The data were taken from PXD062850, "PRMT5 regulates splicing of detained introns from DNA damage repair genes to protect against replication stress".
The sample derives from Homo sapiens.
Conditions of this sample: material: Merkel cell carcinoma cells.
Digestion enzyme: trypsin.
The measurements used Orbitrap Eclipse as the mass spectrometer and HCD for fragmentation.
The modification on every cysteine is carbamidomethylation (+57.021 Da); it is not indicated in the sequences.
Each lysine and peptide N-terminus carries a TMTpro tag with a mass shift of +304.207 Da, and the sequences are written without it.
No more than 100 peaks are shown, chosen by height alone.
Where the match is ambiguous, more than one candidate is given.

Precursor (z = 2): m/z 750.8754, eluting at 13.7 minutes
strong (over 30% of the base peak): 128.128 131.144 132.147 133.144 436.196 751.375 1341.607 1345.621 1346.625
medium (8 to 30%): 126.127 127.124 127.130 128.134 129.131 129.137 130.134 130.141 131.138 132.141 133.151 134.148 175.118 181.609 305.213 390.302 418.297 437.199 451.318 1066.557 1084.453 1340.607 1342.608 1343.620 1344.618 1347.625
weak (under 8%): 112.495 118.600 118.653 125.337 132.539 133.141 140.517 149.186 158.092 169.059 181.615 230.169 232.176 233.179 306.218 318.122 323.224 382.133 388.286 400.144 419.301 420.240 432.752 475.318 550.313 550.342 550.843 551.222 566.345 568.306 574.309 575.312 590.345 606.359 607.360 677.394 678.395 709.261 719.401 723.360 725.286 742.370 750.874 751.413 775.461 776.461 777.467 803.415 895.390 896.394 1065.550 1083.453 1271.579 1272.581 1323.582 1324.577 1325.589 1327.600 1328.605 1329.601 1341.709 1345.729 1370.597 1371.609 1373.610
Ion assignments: {"126.13": "tag reporter", "127.12": "tag reporter", "127.13": "tag reporter", "128.13": "tag reporter", "128.13": "tag reporter", "129.13": "tag reporter", "129.14": "tag reporter", "130.13": "tag reporter", "130.14": "tag reporter", "131.14": "tag reporter", "131.14": "tag reporter", "132.14": "tag reporter", "132.15": "tag reporter", "133.14": "tag reporter", "133.14": "tag reporter", "133.15": "tag reporter", "134.15": "tag reporter", "158.09": "y1-NH3+", "175.12": "y1+", "305.21": "cleaved tag", "306.22": "cleaved tag isotope", "318.12": "y2-NH3+", "390.30": "a1+", "418.30": "b1+", "419.30": "b1+ isotope", "436.20": "y3+", "437.20": "y3+ isotope", "475.32": "b2+", "551.22": "y4+", "606.36": "b3+", "607.36": "b3+ isotope", "677.39": "b4+", "678.40": "b4+ isotope", "725.29": "y6+", "750.87": "prec++", "895.39": "y8+", "1065.55": "b8+", "1083.45": "y10+"}
Candidate: LGMAVSSDTCR (confidence 0.99)
Mods: only the fixed ones
Chemical formula: C54[13C]7H106N16[15N]2O21S2
Monoisotopic mass: 1499.7397 Da
Precursor mass error: -2.3 ppm
Matched intensity: 53%
Bonds covered: 8 of 10
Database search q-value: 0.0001
Organism: Homo sapiens
Neutral mass: 1499.736 Da
Order not fixed by the main ion series: T9-C10